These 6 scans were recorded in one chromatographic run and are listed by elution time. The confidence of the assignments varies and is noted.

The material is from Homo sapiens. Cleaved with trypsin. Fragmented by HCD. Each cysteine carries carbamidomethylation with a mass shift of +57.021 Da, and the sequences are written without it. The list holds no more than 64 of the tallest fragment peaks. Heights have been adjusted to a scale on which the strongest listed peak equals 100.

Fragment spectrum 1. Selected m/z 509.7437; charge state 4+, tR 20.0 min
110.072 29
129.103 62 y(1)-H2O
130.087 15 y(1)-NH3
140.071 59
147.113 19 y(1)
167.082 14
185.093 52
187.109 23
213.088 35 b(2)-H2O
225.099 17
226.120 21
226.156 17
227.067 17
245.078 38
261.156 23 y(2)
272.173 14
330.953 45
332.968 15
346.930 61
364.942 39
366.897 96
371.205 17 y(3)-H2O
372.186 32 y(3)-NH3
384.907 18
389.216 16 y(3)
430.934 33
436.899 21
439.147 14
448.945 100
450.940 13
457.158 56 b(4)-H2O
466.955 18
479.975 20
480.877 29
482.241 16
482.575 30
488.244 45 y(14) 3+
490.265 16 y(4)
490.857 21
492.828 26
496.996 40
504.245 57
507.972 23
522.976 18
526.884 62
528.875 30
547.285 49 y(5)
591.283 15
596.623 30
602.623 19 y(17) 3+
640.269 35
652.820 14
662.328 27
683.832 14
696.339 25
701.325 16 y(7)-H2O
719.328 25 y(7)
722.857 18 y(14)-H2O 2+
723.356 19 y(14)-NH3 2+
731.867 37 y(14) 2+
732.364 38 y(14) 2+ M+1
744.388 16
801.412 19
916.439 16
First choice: ETEDVPKDKSSTGDGTQNK
Conf.: good, 90%
Other contenders: none in contention

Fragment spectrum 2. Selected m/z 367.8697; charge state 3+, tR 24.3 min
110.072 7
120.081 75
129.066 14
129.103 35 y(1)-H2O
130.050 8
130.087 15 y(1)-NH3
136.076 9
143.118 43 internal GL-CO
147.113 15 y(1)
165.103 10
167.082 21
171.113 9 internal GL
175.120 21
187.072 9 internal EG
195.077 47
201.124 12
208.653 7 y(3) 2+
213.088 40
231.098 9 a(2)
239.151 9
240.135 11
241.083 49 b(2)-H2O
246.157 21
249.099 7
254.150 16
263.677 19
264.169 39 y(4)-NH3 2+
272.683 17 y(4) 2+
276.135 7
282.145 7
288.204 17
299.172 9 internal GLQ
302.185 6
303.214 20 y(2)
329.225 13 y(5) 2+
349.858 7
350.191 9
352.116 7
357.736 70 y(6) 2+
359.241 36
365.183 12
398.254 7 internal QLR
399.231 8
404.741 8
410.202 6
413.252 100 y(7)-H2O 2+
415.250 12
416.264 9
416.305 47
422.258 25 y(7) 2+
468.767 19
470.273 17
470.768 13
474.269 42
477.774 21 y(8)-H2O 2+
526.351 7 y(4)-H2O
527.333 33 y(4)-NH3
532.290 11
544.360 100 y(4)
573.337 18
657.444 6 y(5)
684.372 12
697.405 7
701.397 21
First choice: EEEGLQLRK
Conf.: tentative, 50%
Other contenders: EEEGIQLRK, tentative, 50%
These differ only by I and L, which have the same mass.

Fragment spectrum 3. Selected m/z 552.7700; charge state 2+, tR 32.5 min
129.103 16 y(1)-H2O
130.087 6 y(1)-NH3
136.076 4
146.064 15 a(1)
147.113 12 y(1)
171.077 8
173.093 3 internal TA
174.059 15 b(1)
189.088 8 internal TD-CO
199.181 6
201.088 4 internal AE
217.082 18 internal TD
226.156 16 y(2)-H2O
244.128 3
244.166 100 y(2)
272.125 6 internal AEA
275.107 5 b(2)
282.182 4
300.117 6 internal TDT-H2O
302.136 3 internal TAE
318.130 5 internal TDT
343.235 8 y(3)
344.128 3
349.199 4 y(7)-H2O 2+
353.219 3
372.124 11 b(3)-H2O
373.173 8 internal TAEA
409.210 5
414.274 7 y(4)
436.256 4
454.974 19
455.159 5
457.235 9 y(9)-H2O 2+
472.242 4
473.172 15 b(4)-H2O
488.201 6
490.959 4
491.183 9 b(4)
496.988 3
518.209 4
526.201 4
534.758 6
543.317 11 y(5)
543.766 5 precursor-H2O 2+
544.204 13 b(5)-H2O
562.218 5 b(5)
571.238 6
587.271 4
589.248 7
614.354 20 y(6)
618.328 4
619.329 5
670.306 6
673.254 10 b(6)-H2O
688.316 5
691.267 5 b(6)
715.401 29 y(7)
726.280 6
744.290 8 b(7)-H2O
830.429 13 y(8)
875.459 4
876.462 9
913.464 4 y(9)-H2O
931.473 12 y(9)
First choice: [Acetyl]-MTDTAEAVPK
Conf.: firm, 99%
Other contenders: none in contention

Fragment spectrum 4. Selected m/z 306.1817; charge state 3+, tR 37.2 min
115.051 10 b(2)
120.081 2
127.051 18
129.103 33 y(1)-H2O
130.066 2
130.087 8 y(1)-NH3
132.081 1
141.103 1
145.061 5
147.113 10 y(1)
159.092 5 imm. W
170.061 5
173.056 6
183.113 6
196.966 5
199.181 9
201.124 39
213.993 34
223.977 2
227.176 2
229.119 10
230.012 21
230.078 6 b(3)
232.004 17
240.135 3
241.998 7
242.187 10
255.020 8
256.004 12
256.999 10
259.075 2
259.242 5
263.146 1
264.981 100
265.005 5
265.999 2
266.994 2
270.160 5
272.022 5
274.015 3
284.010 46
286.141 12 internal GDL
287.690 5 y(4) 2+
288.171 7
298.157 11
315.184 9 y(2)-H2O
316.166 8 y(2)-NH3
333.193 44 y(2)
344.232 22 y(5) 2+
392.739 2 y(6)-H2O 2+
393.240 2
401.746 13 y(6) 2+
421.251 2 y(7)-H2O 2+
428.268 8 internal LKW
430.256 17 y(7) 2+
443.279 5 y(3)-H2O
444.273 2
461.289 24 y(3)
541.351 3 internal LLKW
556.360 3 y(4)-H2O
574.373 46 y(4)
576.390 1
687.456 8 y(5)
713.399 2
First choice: GGDLLKWK
Conf.: firm, 99%
Other contenders: none in contention

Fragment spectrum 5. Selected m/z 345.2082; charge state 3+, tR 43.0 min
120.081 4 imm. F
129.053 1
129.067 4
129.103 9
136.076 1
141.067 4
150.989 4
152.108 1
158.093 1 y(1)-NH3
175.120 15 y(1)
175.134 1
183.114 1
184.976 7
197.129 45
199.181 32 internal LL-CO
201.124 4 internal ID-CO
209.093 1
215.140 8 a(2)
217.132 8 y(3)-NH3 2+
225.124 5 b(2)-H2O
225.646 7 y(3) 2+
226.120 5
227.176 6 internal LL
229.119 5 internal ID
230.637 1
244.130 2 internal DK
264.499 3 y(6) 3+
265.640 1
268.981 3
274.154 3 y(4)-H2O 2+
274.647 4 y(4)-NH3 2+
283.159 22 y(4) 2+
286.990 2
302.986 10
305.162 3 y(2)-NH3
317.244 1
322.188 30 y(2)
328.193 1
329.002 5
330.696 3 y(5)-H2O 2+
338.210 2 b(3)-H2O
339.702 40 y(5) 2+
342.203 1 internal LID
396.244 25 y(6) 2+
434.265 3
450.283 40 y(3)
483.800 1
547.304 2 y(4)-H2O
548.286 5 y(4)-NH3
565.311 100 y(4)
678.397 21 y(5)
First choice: ELLIDKFR
Conf.: firm, 99%
Other contenders: none in contention

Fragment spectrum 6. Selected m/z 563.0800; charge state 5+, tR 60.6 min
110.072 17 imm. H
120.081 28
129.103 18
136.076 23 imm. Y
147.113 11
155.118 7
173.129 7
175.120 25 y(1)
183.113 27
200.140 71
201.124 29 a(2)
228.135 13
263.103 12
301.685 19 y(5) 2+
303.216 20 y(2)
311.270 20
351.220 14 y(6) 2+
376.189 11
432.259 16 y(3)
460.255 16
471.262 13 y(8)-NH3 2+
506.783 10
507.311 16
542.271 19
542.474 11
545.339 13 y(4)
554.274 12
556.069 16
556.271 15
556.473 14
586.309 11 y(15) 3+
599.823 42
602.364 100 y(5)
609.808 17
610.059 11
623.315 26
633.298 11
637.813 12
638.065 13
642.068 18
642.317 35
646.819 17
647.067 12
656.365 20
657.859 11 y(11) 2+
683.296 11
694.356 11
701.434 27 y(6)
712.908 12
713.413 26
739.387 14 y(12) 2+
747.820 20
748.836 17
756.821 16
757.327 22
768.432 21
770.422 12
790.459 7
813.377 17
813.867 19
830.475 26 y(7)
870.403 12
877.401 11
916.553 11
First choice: N[Deamidated]LEEGHSSTVAAHYNELQEVGLEKR
Conf.: tentative, 40%
Other contenders: NLEEGHSSTVAAHYNELQEVGLEKR picked at isotope +1, speculative, 25%; NLEEGHSSTVAAHYNELQ[Deamidated]EVGLEKR, speculative, 10%; NLEEGHSSTVAAHYN[Deamidated]ELQEVGLEKR, speculative, 10%